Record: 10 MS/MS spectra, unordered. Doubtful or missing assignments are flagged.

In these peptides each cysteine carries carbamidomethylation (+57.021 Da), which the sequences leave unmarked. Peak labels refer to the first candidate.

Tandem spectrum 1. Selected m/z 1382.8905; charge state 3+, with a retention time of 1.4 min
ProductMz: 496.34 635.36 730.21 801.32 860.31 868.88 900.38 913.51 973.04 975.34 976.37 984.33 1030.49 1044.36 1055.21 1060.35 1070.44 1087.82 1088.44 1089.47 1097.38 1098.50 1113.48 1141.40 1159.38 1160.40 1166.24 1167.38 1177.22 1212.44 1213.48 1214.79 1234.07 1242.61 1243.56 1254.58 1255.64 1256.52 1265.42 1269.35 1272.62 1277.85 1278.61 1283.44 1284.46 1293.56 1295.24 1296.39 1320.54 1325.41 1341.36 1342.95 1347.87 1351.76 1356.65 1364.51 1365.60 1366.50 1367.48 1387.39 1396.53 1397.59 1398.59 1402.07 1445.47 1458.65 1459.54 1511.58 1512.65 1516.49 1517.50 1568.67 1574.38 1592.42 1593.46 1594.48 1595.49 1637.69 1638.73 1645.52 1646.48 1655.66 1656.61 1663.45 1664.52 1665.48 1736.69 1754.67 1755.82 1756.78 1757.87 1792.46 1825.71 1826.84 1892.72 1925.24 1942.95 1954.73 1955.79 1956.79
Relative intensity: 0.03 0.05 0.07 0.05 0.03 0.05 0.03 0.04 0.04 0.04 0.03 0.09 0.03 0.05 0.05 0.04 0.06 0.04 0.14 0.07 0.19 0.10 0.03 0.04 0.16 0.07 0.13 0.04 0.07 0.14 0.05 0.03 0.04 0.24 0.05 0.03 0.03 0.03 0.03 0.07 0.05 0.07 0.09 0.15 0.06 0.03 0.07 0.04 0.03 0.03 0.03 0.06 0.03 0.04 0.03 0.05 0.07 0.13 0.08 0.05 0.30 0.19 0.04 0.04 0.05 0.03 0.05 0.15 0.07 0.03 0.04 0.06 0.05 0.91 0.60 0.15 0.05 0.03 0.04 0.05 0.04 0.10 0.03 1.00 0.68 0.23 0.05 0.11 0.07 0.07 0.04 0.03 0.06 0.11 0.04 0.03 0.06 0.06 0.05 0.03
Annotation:
1166.24  y11
1295.24  y12 +E
1366.50  y13 +A
1592.42  y15 +PE
1663.45  y16 +A
984.33  b9
1097.38  b10 +L
1212.44  b11 +D
1283.44  b12 +A
1396.53  b13 +I
1511.58  b14 +D
1568.67  b15 +G
1655.66  b16 +S
1754.67  b17 +V
1825.71  b18 +A
1954.73  b19 +E
1242.61  b24++
1645.52  y16-H2O
1265.42  b12-H2O
1736.69  b17-H2O
1098.50  b10 isotope
1167.38  y11 isotope
1213.48  b11 isotope
1284.46  b12 isotope
1296.39  y12 isotope
1367.48  y13 isotope
1397.59  b13 isotope
1512.65  b14 isotope
1593.46  y15 isotope
1646.48  y16-H2O isotope
1656.61  b16 isotope
1664.52  y16 isotope
1755.82  b17 isotope
1955.79  b19 isotope
ID: VAEPVDDEELDAIDGSVAEGDEDIAPEAESDDDVADDADE (90%)
Mods: none
Theoretical neutral mass: 4145.6728 Da
Matched intensity: 64%
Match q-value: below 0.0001

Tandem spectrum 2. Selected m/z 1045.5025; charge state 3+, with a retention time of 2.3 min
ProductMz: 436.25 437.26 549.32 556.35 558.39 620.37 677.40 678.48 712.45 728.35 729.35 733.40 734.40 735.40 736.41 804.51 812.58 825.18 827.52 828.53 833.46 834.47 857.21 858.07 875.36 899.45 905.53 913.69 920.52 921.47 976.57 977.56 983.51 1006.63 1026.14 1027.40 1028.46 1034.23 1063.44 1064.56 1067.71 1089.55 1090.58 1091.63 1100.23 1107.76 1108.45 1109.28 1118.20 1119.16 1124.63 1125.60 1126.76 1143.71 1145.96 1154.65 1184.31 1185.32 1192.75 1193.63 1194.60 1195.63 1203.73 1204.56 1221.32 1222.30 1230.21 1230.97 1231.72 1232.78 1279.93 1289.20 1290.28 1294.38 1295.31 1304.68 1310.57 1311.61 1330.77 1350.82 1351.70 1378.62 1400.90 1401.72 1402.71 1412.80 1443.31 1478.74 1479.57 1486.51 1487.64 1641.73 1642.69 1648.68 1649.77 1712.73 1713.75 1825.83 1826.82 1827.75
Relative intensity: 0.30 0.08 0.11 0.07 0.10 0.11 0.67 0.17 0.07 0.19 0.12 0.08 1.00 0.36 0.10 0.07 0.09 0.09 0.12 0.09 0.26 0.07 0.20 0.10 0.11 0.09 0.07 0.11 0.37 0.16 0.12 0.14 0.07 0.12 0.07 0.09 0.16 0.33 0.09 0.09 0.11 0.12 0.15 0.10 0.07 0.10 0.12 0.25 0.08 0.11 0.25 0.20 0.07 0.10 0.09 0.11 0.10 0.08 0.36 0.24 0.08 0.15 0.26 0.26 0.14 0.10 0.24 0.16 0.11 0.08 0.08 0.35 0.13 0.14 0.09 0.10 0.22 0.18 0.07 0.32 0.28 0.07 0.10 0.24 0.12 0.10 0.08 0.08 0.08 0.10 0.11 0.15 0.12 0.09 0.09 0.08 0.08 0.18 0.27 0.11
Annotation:
436.25  y4
549.32  y5 +I
620.37  y6 +A
677.40  y7 +G
734.40  y8 +G
833.46  y9 +V
920.52  y10 +S
1067.71  y11 +F
1124.63  y12 +G
1310.57  y14 +GE
712.45  y15++ +I
556.35  b5
899.45  b9
1034.23  b21++
1400.90  b29++
437.26  y4 isotope
678.48  y7 isotope
735.40  y8 isotope
834.47  y9 isotope
921.47  y10 isotope
1125.60  y12 isotope
1311.61  y14 isotope
ID: SLLNQNGDGYGGSLTYAIGEGFSVGGAITTSK (90%)
Mods: none
Theoretical neutral mass: 3133.5204 Da
Matched intensity: 34%
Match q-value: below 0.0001

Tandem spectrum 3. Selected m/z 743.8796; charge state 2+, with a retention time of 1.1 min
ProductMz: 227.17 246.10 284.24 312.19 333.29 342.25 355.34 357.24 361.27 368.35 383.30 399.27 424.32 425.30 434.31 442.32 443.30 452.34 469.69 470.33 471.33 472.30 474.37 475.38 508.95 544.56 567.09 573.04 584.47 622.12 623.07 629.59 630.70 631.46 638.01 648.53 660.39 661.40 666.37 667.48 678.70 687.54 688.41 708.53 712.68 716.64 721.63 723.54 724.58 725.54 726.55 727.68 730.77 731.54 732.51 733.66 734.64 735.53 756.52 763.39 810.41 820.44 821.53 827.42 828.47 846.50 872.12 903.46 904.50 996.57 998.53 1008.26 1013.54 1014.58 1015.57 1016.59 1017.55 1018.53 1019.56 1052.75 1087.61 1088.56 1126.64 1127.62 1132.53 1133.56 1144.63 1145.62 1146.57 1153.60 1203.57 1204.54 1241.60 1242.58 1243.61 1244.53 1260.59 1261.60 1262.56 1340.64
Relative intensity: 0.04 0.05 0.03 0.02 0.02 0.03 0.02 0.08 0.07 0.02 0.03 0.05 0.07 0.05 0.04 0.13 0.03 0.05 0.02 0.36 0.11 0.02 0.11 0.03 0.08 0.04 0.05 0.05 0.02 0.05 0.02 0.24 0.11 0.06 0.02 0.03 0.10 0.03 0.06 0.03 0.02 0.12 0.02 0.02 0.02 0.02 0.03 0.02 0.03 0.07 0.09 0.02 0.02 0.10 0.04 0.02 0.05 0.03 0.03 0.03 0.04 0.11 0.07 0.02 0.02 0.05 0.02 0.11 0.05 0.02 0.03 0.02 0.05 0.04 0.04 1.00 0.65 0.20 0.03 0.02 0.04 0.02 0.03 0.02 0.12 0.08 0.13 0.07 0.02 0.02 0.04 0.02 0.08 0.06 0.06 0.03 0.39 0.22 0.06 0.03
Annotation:
361.27  y3 +DVK
474.37  y4 +I
660.39  y5 +W
731.54  y6 +A
846.50  y7 +D
903.46  y8 +G
1017.55  y9 +N
1132.53  y10 +D
1203.57  y11 +A
1260.59  y12 +G
687.54  y13++ +I
227.17  b2 +II
284.24  b3 +G
355.34  b4 +A
470.33  b5 +D
584.47  b6 +N
756.52  b8 +GD
827.42  b9 +A
1013.54  b10 +W
1126.64  b11 +I
1241.60  b12 +D
1340.64  b13 +V
828.47  y7-H2O
810.41  b9-NH3
996.57  b10-NH3
442.32  a5
471.33  b5 isotope
475.38  y4 isotope
661.40  y5 isotope
732.51  y6 isotope
904.50  y8 isotope
1018.53  y9 isotope
1127.62  b11 isotope
1133.56  y10 isotope
1204.54  y11 isotope
1261.60  y12 isotope
ID: IIGADNGDAWIDVK (50%); else IIGADNGDAWLDVK (50%)

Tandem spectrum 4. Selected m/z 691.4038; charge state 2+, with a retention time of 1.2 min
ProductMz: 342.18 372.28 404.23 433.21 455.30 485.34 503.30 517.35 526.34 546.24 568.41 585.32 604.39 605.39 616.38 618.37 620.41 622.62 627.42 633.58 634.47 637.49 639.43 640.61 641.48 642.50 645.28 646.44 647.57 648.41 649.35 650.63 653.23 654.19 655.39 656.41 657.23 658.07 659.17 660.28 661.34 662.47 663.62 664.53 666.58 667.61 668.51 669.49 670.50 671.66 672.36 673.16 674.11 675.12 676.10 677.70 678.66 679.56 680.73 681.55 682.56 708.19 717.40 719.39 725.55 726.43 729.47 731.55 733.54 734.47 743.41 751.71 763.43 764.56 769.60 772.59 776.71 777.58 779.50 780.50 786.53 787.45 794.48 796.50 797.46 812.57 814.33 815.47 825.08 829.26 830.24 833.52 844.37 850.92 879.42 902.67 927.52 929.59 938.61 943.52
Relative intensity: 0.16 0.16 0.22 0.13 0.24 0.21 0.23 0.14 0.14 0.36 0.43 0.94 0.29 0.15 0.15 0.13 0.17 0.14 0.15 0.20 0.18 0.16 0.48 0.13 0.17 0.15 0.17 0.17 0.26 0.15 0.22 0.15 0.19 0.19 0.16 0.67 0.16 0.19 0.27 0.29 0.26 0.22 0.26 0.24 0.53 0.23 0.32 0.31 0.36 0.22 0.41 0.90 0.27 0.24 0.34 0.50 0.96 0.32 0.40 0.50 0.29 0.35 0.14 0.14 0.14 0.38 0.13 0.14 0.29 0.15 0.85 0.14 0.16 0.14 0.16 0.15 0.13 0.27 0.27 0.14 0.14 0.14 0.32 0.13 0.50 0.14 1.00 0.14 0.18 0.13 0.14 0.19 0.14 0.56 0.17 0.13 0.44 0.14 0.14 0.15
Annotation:
585.32  y5
656.41  y6 +A
743.41  y7 +S
814.33  y8 +A
927.52  y9 +L
342.18  b3 +IDL
455.30  b4 +L
568.41  b5 +L
639.43  b6 +A
726.43  b7 +S
797.46  b8 +A
779.50  b8-H2O
640.61  b6 isotope
657.23  y6 isotope
780.50  b8-H2O isotope
815.47  y8 isotope
ID: IDLLLASAPLAER (99%)
Mods: none
Theoretical neutral mass: 1380.7977 Da
Matched intensity: 26%
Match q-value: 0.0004

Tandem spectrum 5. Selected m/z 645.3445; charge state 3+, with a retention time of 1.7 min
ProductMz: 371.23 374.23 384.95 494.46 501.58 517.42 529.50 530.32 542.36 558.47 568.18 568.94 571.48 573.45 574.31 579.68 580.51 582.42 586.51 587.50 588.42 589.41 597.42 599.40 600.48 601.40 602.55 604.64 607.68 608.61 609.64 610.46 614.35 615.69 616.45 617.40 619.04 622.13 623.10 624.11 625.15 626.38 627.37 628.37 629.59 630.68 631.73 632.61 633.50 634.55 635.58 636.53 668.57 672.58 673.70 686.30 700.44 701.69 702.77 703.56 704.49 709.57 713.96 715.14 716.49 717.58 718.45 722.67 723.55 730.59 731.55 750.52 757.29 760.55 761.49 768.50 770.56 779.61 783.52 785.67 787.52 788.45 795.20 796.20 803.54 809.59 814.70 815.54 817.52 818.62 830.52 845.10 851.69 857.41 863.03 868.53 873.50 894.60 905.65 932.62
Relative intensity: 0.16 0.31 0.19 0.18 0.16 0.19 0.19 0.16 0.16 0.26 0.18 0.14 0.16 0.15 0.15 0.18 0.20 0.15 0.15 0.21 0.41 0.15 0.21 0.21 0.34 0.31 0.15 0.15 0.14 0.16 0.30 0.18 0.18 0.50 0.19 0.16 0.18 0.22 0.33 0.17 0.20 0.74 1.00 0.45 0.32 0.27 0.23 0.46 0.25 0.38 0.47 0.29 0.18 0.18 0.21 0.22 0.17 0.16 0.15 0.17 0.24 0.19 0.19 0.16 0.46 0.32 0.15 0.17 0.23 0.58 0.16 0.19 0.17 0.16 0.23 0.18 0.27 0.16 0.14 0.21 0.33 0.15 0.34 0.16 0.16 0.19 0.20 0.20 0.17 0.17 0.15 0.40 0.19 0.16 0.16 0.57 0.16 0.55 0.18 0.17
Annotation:
517.42  y5
588.42  y6 +A
716.49  y7 +Q
787.52  y8 +A
761.49  y15++
868.53  y17++ +TL
704.49  b7
803.54  b8 +V
932.62  b9 +E
845.10  b17++
894.60  b18++ +V
589.41  y6 isotope
788.45  y8 isotope
ID: VVTLSGFVESQAQAEAAVK (99%)
Mods: none
Theoretical neutral mass: 1933.0157 Da
Matched intensity: 17%
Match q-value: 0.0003

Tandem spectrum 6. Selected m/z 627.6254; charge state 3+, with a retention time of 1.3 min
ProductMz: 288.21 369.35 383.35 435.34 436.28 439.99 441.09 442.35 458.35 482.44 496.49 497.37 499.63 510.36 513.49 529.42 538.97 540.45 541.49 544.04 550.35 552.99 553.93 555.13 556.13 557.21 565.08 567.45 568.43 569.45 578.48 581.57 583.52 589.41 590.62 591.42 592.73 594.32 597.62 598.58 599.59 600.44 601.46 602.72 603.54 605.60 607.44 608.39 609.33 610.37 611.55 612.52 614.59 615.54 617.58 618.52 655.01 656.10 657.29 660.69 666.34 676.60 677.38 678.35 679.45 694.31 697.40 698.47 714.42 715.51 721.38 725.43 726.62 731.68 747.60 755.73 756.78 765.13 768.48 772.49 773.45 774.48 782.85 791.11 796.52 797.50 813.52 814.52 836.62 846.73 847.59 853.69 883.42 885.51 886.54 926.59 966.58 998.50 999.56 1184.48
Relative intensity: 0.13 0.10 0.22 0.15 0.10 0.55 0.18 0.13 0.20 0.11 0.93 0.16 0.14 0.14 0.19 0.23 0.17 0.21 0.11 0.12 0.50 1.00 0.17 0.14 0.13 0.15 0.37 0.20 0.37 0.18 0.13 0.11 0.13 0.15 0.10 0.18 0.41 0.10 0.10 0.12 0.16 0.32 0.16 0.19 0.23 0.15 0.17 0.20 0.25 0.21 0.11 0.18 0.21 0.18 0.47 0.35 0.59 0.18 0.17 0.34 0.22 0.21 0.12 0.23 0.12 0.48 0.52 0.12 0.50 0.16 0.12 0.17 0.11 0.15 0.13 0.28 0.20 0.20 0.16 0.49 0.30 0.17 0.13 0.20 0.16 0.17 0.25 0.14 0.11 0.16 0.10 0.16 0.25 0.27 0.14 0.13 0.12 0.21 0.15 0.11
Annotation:
288.21  y2 +IR
435.34  y3 +F
550.35  y4 +D
697.40  y5 +F
768.48  y6 +A
883.42  y7 +D
721.38  y12++
813.52  y14++ +LA
369.35  b4
998.50  b10
557.21  b11++ +D
1184.48  b12 +A
592.73  b12++
666.34  b13++ +F
797.50  b15++ +DF
698.47  y5 isotope
999.56  b10 isotope
ID: GTPLADNDDVDAFDFIR (99%)
Mods: none
Theoretical neutral mass: 1879.8588 Da
Matched intensity: 17%
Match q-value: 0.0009

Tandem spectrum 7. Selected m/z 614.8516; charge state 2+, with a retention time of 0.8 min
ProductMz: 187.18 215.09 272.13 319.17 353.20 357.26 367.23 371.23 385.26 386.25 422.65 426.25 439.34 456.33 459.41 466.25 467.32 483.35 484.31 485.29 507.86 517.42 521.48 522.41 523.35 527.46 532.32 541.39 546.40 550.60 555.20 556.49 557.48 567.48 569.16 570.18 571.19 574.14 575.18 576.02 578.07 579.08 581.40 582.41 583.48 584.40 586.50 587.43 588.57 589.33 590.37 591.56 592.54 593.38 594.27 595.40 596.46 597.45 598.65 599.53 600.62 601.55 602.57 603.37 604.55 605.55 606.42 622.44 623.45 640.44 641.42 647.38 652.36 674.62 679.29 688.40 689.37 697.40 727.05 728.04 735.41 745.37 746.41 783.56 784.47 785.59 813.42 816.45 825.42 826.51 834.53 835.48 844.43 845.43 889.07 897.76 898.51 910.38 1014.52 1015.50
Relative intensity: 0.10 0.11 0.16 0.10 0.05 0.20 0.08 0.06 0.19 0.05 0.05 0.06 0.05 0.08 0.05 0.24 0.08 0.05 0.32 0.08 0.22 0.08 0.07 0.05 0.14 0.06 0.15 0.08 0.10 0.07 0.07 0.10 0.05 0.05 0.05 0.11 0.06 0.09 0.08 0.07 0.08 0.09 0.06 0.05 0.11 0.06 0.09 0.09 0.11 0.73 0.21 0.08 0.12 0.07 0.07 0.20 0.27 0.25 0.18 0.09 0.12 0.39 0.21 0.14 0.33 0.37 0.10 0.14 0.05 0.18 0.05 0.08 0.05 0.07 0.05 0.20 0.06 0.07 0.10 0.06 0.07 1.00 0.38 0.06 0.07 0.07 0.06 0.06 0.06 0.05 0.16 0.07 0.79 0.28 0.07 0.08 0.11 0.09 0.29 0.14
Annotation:
319.17  y3 +GSR
532.32  y5 +NV
589.33  y6 +G
688.40  y7 +V
745.37  y8 +G
844.43  y9 +V
1014.52  y11 +GI
507.86  y11++
215.09  b2 +TI
272.13  b3 +G
385.26  b4 +I
484.31  b5 +V
541.39  b6 +G
640.44  b7 +V
697.40  b8 +G
367.23  b4-H2O
466.25  b5-H2O
523.35  b6-H2O
622.44  b7-H2O
187.18  a2
357.26  a4
456.33  a5
605.55  precursor-H2O++
386.25  b4 isotope
485.29  b5 isotope
590.37  y6 isotope
623.45  b7-H2O isotope
641.42  b7 isotope
689.37  y7 isotope
746.41  y8 isotope
845.43  y9 isotope
1015.50  y11 isotope
ID: TIGIVGVGNVGSR (99%)
Mods: none
Theoretical neutral mass: 1227.6935 Da
Matched intensity: 53%
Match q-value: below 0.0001

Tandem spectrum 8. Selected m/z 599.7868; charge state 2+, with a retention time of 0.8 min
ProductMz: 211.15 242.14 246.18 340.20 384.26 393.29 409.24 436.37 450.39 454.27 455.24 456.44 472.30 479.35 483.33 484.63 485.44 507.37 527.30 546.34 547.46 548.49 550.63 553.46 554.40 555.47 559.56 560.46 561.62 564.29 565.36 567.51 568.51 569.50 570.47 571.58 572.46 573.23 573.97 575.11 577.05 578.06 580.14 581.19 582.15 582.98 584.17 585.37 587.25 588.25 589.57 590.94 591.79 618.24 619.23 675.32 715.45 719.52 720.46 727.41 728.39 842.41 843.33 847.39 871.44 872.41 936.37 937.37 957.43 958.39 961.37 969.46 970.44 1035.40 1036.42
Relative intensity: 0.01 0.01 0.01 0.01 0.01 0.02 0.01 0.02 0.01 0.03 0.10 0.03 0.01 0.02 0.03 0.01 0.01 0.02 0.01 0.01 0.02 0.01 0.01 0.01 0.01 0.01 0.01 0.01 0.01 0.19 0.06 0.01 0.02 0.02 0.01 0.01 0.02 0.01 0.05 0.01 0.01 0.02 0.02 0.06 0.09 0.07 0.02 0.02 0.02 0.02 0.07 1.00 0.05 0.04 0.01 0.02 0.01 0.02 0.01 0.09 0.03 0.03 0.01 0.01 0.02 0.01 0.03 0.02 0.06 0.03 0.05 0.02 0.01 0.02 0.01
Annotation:
564.29  y5
727.41  y6 +Y
842.41  y7 +D
957.43  y8 +D
454.27  b4-H2O
455.24  b4-NH3
618.24  b5-NH3
936.37  b8-NH3
1035.40  b9-NH3
590.94  precursor-H2O++
565.36  y5 isotope
619.23  b5-NH3 isotope
728.39  y6 isotope
843.33  y7 isotope
937.37  b8-NH3 isotope
958.39  y8 isotope
1036.42  b9-NH3 isotope
ID: QIDDYGNFVK (99%)
Mods: none
Theoretical neutral mass: 1197.5666 Da
Matched intensity: 59%
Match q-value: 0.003

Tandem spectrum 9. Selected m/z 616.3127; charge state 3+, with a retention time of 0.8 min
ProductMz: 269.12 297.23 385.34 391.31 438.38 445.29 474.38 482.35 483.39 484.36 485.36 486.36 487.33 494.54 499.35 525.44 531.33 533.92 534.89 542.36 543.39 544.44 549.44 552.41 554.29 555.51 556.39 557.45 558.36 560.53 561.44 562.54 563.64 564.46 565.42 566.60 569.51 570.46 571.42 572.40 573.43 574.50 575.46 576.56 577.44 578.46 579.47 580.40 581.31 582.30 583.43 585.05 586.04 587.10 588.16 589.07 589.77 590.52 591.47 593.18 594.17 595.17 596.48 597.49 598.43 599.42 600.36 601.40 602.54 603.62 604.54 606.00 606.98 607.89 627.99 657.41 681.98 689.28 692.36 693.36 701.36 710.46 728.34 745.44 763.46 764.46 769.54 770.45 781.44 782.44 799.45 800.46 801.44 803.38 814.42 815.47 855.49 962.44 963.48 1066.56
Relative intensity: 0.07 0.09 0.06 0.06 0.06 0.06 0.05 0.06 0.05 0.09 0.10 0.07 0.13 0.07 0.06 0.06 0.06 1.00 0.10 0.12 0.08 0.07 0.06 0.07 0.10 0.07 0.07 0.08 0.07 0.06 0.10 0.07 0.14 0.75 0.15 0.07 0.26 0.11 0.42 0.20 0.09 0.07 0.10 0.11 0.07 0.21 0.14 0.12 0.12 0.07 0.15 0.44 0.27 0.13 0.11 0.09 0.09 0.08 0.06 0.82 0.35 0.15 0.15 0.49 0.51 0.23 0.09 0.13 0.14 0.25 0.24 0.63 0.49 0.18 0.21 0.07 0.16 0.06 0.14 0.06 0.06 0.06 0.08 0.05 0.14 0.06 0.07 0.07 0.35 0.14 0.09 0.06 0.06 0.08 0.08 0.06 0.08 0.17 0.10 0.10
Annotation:
593.18  y5
297.23  y5++
692.36  y6 +V
855.49  y7 +Y
1066.56  y9 +PN
533.92  y9++
597.49  y11++ +GA
681.98  y13++ +PA
710.46  b7
781.44  b8 +A
391.31  b8++
578.46  b11++ +PNY
627.99  b12++ +V
769.54  b15++ +PGE
485.36  b4 or y8++
569.51  y10++ or b11-H2O++
594.17  y5 isotope
782.44  b8 isotope
ID: EKINPAGAPNYVPGEYK (99%)
Mods: none
Theoretical neutral mass: 1845.9261 Da
Matched intensity: 30%
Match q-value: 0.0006

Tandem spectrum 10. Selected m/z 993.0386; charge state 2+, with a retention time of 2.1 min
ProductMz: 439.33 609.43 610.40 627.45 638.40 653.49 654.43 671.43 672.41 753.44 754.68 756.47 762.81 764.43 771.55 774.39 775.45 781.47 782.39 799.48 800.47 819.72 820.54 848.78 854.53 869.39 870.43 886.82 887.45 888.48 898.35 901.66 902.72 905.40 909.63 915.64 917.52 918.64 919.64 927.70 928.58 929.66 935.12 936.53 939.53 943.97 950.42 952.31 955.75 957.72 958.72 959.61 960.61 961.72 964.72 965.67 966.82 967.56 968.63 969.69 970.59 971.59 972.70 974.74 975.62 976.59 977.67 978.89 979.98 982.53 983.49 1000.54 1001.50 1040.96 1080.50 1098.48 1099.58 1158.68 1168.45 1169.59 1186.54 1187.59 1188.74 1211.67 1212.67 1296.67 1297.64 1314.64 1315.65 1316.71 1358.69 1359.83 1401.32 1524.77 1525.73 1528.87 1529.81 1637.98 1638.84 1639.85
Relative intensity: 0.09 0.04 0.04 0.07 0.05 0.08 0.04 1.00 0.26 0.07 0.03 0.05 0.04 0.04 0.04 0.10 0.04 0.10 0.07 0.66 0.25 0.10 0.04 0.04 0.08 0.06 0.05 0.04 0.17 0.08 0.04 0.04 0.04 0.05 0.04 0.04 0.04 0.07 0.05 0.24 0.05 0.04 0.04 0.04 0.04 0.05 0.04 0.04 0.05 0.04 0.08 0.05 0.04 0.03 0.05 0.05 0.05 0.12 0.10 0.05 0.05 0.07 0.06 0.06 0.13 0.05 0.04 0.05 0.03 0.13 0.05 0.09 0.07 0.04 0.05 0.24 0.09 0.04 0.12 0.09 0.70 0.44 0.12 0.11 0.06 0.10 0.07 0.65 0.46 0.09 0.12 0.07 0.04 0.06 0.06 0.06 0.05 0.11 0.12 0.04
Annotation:
671.43  y6
799.48  y7 +Q
1098.48  y9 +LW
1211.67  y10 +L
1358.69  y11 +M[+15.9949]
1528.87  y13 +GL
627.45  b7
774.39  b8 +M[+15.9949]
887.45  b9 +L
1000.54  b10 +L
1186.54  b11 +W
1314.64  b12 +Q
1524.77  b14 +PL
1637.98  b15 +I
781.47  y7-H2O
967.56  y8-H2O
1080.50  y9-H2O
439.33  b5-H2O
610.40  b7-NH3
869.39  b9-H2O
982.53  b10-H2O
1296.67  b12-H2O
672.41  y6 isotope
775.45  b8 isotope
800.47  y7 isotope
888.48  b9 isotope
1001.50  b10 isotope
1099.58  y9 isotope
1187.59  b11 isotope
1212.67  y10 isotope
1315.65  b12 isotope
1359.83  y11 isotope
1525.73  b14 isotope
1529.81  y13 isotope
ID: GGLTQGLM[+15.9949]LLWQPLIDTL (99%)
Mods: oxidation on M8
Theoretical neutral mass: 1984.0703 Da
Matched intensity: 64%
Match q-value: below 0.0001

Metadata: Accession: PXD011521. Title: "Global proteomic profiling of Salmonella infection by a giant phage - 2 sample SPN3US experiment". Peptides were produced with trypsin as the protease. Spectra from LTQ Orbitrap Velos. Expect fragment mass errors of up to 0.5 m/z.